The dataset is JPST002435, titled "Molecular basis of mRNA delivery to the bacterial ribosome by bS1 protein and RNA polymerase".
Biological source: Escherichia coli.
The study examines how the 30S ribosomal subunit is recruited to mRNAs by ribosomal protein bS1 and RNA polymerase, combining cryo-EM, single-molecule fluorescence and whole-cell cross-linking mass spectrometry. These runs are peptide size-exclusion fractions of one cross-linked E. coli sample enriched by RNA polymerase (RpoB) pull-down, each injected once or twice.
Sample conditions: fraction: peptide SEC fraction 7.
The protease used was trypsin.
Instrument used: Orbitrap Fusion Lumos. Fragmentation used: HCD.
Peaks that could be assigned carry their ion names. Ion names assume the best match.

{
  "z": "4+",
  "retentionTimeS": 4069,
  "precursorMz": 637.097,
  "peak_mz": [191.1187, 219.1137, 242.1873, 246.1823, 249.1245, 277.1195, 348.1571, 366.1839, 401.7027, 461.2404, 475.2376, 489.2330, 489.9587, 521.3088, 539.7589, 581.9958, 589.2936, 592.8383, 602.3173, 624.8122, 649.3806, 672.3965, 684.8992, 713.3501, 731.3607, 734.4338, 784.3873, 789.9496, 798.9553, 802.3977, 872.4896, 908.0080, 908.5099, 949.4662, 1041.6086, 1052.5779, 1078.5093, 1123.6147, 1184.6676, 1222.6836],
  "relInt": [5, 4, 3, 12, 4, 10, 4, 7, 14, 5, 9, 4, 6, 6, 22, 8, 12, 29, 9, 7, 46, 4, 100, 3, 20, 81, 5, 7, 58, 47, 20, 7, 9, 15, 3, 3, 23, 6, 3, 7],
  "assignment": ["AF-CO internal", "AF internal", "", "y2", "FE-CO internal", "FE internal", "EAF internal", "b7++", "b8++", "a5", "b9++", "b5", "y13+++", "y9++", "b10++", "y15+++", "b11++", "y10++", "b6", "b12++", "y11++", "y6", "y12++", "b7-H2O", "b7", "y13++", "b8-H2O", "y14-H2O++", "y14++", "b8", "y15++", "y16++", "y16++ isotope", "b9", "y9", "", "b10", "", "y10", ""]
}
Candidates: {"SGKSELEAFEVALE[+14.0157]NVRPTVEVK": "90%"}
Modified residues: methylation on E14
Monoisotopic mass: 2544.3435 Da
Explained intensity: 97%
Cleavages seen: 12 of 22
Taxon: Escherichia coli
Precursor neutral mass: 2544.359 Da